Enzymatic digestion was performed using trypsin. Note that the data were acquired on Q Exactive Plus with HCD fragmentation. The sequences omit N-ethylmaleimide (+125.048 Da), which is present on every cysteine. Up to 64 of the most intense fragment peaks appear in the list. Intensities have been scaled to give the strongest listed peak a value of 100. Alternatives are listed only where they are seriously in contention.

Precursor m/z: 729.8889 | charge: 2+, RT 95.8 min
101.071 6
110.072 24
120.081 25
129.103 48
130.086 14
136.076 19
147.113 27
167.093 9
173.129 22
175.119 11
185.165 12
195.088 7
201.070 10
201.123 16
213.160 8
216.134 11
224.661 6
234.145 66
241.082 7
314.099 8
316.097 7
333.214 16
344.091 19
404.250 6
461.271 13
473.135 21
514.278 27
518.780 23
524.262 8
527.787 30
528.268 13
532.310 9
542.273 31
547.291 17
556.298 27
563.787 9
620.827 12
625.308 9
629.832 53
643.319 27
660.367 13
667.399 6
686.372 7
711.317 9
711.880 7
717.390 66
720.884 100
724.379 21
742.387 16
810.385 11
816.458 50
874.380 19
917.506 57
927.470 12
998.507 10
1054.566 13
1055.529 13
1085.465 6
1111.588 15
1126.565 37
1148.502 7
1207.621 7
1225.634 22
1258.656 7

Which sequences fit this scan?
SLFGHTVGGAAGAVSK
Probability: 99%

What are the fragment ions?
Imm-H at 110.072, Imm-F at 120.081, y1-H2O at 129.103, y1-NH3 at 130.086, y1 at 147.113, internal GH-CO at 167.093, a2 at 173.129, internal GH at 195.088, b2 at 201.123, y2-H2O at 216.134, y2 at 234.145, y3 at 333.214, y4 at 404.250, y5 at 461.271, a5 at 514.278, y12-H2O++ at 518.780, b5-H2O at 524.262, y12++ at 527.787, b12++ at 528.268, y6 at 532.310, b5 at 542.273, y13-H2O++ at 547.291, y13++ at 556.298, b13++ at 563.787, y14-H2O++ at 620.827, b6-H2O at 625.308, y14++ at 629.832, b6 at 643.319, y8 at 660.367, y15++ at 686.372, y9 at 717.390, p-H2O++ at 720.884, b7-H2O at 724.379, b7 at 742.387, y10 at 816.458, y11 at 917.506, b10 at 927.470, b11 at 998.507, y12 at 1054.566, b12 at 1055.529, y13 at 1111.588, b13 at 1126.565, b14-H2O at 1207.621, b14 at 1225.634, y14 at 1258.656

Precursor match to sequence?
Error in ppm: +0.4 (calculated m/z 729.8886).

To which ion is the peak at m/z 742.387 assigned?
The identity of the m/z 742.387 peak is b7: the first 7 residues (SLFGHTV), charge 1+.

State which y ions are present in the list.
y1, y2, y3, y4, y5, y6, y8, y9, y10, y11, y12, y13, y14 and y15.